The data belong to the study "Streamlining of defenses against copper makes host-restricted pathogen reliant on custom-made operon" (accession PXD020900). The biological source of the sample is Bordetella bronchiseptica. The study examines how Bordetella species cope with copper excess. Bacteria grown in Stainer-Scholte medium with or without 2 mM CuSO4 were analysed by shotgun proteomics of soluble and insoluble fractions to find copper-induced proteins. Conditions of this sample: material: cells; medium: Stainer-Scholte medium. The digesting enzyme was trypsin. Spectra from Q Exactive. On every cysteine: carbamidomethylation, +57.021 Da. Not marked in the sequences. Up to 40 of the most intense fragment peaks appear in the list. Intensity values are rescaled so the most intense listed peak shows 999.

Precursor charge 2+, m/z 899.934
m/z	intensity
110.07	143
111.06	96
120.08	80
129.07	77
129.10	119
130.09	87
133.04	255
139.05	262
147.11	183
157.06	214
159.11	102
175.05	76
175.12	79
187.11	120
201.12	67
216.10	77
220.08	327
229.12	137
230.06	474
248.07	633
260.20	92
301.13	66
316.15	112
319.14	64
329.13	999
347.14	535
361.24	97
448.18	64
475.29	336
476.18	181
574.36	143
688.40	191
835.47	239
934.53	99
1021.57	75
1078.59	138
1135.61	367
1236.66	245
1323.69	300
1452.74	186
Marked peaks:
y1: 147.11
y2: 260.20
y3: 361.24
y4: 475.29
y5: 574.36
y6: 688.40
y7: 835.47
y8: 934.53
y9: 1021.57
y10: 1078.59
y11: 1135.61
y12: 1236.66
y13: 1323.69
y14: 1452.74
b2: 248.07
b3: 347.14
b4: 476.18
y1-18: 129.10
y1-17: 130.09
b2-18: 230.06
b3-18: 329.13
a1: 133.04
a2: 220.08
a3: 319.14
a4: 448.18
internal SV-28: 159.11
internal SV: 187.11
internal VE-28: 201.12
internal NT: 216.10
internal VE: 229.12
internal SVE: 316.15
imm F: 120.08
Possible sequences:
  CSVESTGGSVFNVNTIK (confidence 99%)
Modified residues: only the fixed ones; Bonds covered: 15 of 16; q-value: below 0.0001; Protein match: TRAP transporter solute receptor, TAXI family (L490_3055, A0ABR4RBG6); Position in protein: 74-90; Species: Bordetella bronchiseptica; Observed mass: 1797.853 Da